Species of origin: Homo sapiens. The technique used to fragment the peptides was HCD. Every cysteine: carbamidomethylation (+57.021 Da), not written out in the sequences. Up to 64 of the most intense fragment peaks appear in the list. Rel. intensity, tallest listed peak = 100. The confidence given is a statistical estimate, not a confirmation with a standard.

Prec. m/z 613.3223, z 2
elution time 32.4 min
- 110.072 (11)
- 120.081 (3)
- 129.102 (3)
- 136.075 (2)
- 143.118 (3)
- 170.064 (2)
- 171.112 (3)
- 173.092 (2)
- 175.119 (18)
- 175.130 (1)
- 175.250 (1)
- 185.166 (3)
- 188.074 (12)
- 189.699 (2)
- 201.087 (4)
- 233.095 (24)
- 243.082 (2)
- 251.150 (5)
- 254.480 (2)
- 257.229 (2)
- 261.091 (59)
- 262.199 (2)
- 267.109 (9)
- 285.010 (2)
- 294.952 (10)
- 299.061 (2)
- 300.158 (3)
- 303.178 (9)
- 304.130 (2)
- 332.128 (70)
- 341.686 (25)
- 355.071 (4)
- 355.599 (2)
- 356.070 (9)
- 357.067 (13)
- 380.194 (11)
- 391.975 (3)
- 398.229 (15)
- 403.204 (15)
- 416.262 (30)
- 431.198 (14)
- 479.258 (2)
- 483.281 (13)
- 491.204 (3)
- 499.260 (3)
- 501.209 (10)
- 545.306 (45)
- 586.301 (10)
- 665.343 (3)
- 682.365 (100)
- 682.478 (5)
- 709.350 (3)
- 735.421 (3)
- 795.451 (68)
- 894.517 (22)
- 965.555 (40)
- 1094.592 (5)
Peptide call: MEAVIHEIQR, 99%
Modifications: none
Calculated mass: 1224.6285 Da
Precursor mass error: +1.3 ppm
Intensity explained: 84%
Cleavages seen: 9 of 9
Observed mass: 1224.630 Da
Fragment matches: imm(H) (110.072), int(AV-CO) (143.118), int(AV) (171.112), int(EA-CO) (173.092), y1 (175.119), int(EA) (201.087), a2 (233.095), b2-H2O (243.082), int(IH) (251.150), b2 (261.091), int(HE) (267.109), int(EAV) (300.158), y2 (303.178), a3 (304.130), b3 (332.128), y5 2+ (341.686), int(IHE) (380.194), y6 2+ (398.229), a4 (403.204), y3 (416.262), b4 (431.198), y8 2+ (483.281), y4 (545.306), y5-NH3 (665.343), y5 (682.365), y6 (795.451), y7 (894.517), y8 (965.555), y9 (1094.592)